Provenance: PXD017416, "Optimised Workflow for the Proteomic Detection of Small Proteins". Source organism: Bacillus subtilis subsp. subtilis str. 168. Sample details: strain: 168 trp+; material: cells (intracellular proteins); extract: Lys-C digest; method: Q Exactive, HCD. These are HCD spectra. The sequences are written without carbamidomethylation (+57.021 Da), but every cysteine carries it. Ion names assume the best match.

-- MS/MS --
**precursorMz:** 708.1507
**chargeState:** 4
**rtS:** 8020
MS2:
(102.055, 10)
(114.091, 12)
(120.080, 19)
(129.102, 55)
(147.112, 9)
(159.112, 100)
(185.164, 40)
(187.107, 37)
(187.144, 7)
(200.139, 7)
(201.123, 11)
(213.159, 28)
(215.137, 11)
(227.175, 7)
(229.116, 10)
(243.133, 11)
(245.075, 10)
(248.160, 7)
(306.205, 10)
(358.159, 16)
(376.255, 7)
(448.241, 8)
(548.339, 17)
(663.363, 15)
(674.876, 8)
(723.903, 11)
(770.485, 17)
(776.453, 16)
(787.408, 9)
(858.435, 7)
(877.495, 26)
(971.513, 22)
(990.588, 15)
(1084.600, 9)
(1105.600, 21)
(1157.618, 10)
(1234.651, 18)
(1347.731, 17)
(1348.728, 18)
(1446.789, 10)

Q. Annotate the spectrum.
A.
147.112 y1+ +K
248.160 y2+ +T
376.255 y3+ +K
548.339 y5+ +TA
663.363 y6+ +D
776.453 y7+ +L
877.495 y8+ +T
990.588 y9+ +L
1105.600 y10+ +D
1234.651 y11+ +E
1347.731 y12+ +L
1446.789 y13+ +V
723.903 y13++
187.107 b2+ +SV
1157.618 b11+
129.102 y1-H2O+
159.112 a2+
185.164 int VL-CO
187.144 int LT-CO
200.139 int AK
201.123 int LS
213.159 int VL
215.137 int LT
227.175 int II
229.116 int ID
243.133 int LE
245.075 int ED
358.159 int LED
102.055 Imm-E
1348.728 y12+ 13C

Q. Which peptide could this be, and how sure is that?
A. SVLSSKVIDNNIIVLEDLTLDTAKTK
Probability: 99%

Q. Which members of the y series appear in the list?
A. y1, y2, y3, y5, y6, y7, y8, y9, y10, y11, y12 and y13.

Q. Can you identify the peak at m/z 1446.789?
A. m/z 1446.789, ion y13+, the last 13 residues (VLEDLTLDTAKTK), charge 1+.